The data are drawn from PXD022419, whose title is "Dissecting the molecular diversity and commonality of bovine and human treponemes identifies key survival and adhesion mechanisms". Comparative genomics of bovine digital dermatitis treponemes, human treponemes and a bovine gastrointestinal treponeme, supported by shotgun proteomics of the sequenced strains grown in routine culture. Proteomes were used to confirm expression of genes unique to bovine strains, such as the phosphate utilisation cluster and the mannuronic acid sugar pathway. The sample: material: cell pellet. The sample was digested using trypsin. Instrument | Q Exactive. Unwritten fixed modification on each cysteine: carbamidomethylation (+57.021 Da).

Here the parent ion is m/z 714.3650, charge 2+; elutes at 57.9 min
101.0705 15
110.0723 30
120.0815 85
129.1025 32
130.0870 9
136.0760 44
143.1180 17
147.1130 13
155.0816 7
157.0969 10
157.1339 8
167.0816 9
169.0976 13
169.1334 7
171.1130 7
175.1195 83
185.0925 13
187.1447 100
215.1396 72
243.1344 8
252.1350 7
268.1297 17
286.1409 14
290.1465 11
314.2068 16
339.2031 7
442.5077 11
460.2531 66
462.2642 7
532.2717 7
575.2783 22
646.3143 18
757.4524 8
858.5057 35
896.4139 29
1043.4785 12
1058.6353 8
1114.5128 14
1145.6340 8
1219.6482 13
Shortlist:
* TLVAFSYAN[+0.9840]GLDR (0.99)
PTMs: deamidation on N9
Molecular formula: C64H98N16O21
Theoretical neutral mass: 1426.7092 Da
Precursor error: +4.3 ppm
Explained intensity: 67%
Backbone bonds with an ion: 9 of 12
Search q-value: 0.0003
Order not fixed by the main ion series: T1-L2, S6-Y7, G10-L11
Peak annotations: 120.08 (immonium F), 136.08 (immonium Y), 143.12 (internal VA-CO), 171.11 (internal VA), 175.12 (y1), 187.14 (a2), 215.14 (b2), 286.14 (internal N[+0.9840]GL), 290.15 (y2), 314.21 (b3), 460.25 (y4), 575.28 (y5), 646.31 (y6), 896.41 (y8), 1043.48 (y9), 1114.51 (y10)